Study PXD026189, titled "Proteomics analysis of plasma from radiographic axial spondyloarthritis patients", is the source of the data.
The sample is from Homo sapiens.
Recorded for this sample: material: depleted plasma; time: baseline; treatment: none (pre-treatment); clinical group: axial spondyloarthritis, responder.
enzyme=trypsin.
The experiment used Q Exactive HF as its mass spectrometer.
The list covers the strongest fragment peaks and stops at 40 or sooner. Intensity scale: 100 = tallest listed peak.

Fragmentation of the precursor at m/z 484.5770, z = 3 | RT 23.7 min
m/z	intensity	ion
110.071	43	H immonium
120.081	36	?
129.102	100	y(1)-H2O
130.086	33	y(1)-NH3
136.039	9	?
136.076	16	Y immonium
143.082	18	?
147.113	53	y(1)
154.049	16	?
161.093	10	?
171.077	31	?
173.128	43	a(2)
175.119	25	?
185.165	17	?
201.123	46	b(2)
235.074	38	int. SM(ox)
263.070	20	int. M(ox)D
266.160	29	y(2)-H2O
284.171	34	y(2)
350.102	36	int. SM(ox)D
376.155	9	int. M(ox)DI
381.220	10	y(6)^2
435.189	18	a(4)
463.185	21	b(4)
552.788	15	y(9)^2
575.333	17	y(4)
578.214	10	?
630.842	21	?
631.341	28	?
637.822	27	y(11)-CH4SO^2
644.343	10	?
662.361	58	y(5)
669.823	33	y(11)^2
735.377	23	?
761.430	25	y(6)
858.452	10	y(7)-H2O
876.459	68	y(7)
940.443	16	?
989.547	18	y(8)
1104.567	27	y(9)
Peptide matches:
#1 LSM(ox)DIDVSYKHK, probability 0.99
Modified residues: oxidation on M3 | Molecular formula: C63H102N16O21S | Calculated monoisotopic mass: 1450.7126 Da | Precursor error: -2.4 ppm | Cleavages seen: 10 of 11 | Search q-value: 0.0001 | Taxon: Homo sapiens | Measured neutral mass: 1450.709 Da | Order taken from the database: Y9-K10